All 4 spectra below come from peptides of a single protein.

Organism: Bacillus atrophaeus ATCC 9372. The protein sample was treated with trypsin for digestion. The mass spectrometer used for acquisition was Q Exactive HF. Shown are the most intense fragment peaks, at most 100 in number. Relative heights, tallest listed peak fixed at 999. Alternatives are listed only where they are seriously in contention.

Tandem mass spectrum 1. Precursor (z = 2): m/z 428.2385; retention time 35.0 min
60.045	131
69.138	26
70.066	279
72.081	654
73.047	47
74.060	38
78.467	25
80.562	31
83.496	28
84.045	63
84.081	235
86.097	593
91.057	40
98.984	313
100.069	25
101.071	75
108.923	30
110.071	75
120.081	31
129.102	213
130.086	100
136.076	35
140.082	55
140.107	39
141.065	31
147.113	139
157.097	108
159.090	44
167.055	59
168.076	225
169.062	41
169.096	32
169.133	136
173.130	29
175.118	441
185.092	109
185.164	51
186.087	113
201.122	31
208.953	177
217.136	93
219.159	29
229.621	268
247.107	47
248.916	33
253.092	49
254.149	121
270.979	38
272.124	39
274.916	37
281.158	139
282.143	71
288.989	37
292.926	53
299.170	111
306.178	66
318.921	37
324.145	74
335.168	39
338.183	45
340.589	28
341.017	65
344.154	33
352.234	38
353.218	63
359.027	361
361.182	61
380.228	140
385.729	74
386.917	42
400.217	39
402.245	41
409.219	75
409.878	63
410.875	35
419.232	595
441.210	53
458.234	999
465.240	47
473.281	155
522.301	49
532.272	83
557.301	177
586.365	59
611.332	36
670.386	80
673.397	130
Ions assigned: 70.066 -> immonium P | 72.081 -> immonium V | 84.045 -> immonium Q-NH3 | 86.097 -> immonium L/I | 101.071 -> a1 | 168.076 -> b2-H2O | 169.062 -> b2-NH3 | 169.096 -> internal-PA | 175.118 -> y1 | 186.087 -> b2 | 229.621 -> y4++ | 281.158 -> b3-H2O | 282.143 -> b3-NH3 | 299.170 -> b3 | 344.154 -> y3-NH3 | 361.182 -> y3 | 380.228 -> b4-H2O | 419.232 -> p-H2O++ | 441.210 -> y4-NH3 | 458.234 -> y4 | 557.301 -> y5 | 670.386 -> y6
Top hit: QGIVPADR, very high, 99%

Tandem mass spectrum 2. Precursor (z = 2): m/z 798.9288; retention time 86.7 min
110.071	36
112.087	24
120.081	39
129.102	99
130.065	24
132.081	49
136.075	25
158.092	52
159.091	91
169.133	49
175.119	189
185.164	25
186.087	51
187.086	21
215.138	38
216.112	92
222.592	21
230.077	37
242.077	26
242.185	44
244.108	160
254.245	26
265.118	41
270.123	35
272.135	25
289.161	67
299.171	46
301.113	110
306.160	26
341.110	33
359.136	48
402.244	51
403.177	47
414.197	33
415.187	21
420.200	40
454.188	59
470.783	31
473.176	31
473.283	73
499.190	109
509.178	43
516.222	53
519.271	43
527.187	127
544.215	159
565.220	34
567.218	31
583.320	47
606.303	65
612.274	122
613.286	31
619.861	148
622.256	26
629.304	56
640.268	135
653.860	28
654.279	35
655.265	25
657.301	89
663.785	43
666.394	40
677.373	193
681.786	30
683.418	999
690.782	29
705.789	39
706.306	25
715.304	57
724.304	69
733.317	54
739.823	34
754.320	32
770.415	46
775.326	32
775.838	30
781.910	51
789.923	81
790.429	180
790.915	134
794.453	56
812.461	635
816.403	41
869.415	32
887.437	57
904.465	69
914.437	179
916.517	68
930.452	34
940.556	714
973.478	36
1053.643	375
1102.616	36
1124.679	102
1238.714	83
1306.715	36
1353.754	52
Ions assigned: 112.087 -> immonium R-NH3 | 158.092 -> y1-NH3 | 159.091 -> immonium W | 175.119 -> y1 | 186.087 -> internal-NA | 216.112 -> a2 | 230.077 -> internal-DN | 242.185 -> internal-LK | 244.108 -> b2 | 272.135 -> y2-NH3 | 289.161 -> y2 | 299.171 -> internal-NAL | 301.113 -> internal-DNA | 359.136 -> b3 | 402.244 -> y3 | 414.197 -> internal-DNAL | 470.783 -> y8++ | 473.176 -> b4 | 473.283 -> y4 | 516.222 -> a5 | 527.187 -> b5-NH3 | 544.215 -> b5 | 619.861 -> y11++ | 629.304 -> a6 | 640.268 -> b6-NH3 | 657.301 -> b6 | 666.394 -> y6-NH3 | 677.373 -> y12++ | 683.418 -> y6 | 770.415 -> y13++ | 789.923 -> p-H2O++ | 794.453 -> y7-H2O | 812.461 -> y7 | 914.437 -> b8 | 940.556 -> y8 | 1053.643 -> y9 | 1124.679 -> y10 | 1238.714 -> y11 | 1353.754 -> y12
Top hit: GWDNALKEPLAINR, very high, 99%

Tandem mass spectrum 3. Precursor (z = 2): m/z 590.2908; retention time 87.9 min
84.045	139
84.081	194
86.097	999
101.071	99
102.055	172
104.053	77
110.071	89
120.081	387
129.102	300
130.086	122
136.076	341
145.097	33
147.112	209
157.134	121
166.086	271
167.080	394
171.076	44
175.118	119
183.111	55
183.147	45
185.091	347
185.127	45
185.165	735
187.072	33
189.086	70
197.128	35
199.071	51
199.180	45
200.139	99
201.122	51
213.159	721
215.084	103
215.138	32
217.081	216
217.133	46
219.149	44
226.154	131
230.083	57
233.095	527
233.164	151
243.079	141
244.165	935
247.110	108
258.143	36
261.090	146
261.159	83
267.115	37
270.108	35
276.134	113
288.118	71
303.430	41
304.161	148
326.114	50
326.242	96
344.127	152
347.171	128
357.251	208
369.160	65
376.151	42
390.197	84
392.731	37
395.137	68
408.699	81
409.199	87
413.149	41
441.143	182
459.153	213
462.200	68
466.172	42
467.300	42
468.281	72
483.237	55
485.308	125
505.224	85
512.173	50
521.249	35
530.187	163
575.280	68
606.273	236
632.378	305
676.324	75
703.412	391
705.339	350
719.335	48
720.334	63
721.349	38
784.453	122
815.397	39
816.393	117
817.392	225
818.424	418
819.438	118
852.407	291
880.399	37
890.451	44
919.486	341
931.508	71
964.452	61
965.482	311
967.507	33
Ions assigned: 84.045 -> immonium E-H2O | 84.081 -> immonium K-NH3 | 86.097 -> immonium L/I | 101.071 -> immonium Q | 102.055 -> a1 | 104.053 -> immonium M | 120.081 -> immonium F | 129.102 -> y1-H2O | 130.086 -> y1-NH3 | 147.112 -> y1 | 226.154 -> y2-H2O | 233.095 -> a2 | 243.079 -> b2-H2O | 244.165 -> y2 | 261.090 -> b2 | 270.108 -> internal-TDA-H2O | 288.118 -> internal-TDA | 344.127 -> b3-H2O | 347.171 -> internal-AFQ | 357.251 -> y3 | 459.153 -> b4-H2O | 462.200 -> internal-DAFQ | 467.300 -> y4-H2O | 468.281 -> y4-NH3 | 485.308 -> y4 | 530.187 -> b5-H2O | 632.378 -> y5 | 703.412 -> y6 | 919.486 -> y8
Top hit: EMTDAFQLPK, very high, 99%

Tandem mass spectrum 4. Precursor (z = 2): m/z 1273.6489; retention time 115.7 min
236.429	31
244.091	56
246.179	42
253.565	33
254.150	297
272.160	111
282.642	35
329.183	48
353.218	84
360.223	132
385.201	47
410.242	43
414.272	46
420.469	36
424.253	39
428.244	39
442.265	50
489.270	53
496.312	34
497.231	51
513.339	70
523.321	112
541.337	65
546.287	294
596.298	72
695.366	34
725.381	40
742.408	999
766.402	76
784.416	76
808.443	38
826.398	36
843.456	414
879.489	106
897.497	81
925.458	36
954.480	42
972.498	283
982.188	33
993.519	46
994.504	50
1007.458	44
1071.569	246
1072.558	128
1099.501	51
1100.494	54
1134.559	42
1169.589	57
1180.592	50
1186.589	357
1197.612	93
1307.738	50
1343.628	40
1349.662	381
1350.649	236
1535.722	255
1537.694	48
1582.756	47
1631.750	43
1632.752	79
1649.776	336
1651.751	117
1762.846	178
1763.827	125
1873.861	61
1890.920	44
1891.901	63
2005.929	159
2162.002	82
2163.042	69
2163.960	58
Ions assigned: 244.091 -> internal-DQ | 246.179 -> y2 | 254.150 -> b3-H2O | 272.160 -> b3 | 360.223 -> y3 | 414.272 -> a5 | 424.253 -> b5-H2O | 442.265 -> b5 | 489.270 -> y4 | 497.231 -> internal-PVGEN | 513.339 -> a6 | 523.321 -> b6-H2O | 541.337 -> b6 | 546.287 -> y5 | 596.298 -> internal-PVGENV | 725.381 -> y7-NH3 | 742.408 -> y7 | 766.402 -> b8-H2O | 784.416 -> b8 | 843.456 -> y8 | 879.489 -> b9-H2O | 897.497 -> b9 | 954.480 -> y9-H2O | 972.498 -> y9 | 993.519 -> b10-H2O | 994.504 -> b10-NH3 | 1071.569 -> y10 | 1180.592 -> b11-NH3 | 1186.589 -> y11 | 1197.612 -> b11 | 1349.662 -> y12 | 1535.722 -> y13 | 1631.750 -> y14-H2O | 1632.752 -> y14-NH3 | 1649.776 -> y14 | 1762.846 -> y15 | 1873.861 -> y16-NH3 | 1890.920 -> y16 | 2005.929 -> y17 | 2162.002 -> y19
Top hit: ASLLGVDQLNWYDVETPVGENVK, very high, 99%

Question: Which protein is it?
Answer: Oligoendopeptidase F (BATR1942_14395, A0ABN3ZHZ2).

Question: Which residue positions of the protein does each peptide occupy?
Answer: EMTDAFQLPK (41-50), GWDNALKEPLAINR (245-258), ASLLGVDQLNWYDVETPVGENVK (286-308), QGIVPADR (469-476).

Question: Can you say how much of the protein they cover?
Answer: 55/594 residues (9%).